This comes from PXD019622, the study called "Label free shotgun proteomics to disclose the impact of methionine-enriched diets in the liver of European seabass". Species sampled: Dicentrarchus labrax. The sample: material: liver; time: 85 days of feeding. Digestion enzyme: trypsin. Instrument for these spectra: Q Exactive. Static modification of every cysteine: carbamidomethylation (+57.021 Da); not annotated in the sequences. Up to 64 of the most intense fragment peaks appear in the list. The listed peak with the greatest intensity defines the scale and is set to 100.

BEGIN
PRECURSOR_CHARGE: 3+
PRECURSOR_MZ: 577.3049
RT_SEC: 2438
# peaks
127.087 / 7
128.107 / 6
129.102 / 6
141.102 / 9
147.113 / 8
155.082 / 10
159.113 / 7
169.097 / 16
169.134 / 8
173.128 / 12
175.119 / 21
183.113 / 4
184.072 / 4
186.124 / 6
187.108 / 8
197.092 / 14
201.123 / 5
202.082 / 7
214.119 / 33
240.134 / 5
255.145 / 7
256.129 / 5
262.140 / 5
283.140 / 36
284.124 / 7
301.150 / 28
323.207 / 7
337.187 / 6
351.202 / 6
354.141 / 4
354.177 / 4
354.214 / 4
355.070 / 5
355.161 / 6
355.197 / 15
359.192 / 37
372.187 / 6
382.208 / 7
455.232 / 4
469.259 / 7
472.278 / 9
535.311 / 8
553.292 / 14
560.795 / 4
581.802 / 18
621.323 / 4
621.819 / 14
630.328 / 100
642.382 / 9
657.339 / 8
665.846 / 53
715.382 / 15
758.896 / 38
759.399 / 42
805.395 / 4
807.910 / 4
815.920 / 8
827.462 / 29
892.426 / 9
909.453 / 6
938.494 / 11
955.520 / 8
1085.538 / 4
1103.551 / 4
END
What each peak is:
- y12++, 630.33
- y13++, 665.85
- y15++ iso1, 759.40
- y15++, 758.90
- b3-H2O, 283.14
- b2, 214.12
- b3, 301.15
- y1, 175.12
- y11++, 581.80
- internal AP, 169.10
- internal SVAP, 355.20
- y14++, 715.38
- y10++, 553.29
- b2-NH3, 197.09
- y12-NH3++, 621.82
- internal PG, 155.08
- y8-NH3, 892.43
- internal AP-CO, 141.10
- internal SV, 187.11
- y16++, 815.92
- y4, 535.31
- y13-NH3++, 657.34
- internal NS, 202.08
- b3-NH3, 284.12
- internal SV-CO, 159.11
- internal PG-CO, 127.09
- b4-H2O, 382.21
- internal NSVA, 372.19
- a2, 186.12
- y8, 909.45
- internal PGPV, 351.20
- y8++, 455.23
- y12-H2O++, 621.32
- y7-NH3, 805.40
- internal NS-H2O, 184.07
Putative peptide: VNSVAPGPVSGTEGFRR (99%)
PTMs: none
Precursor error: +1.2 ppm
Cleavages seen: 10 of 16
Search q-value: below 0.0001
Organism: Dicentrarchus labrax
Order not shown by the fragments: P8-V9, S10-E13, G14-R16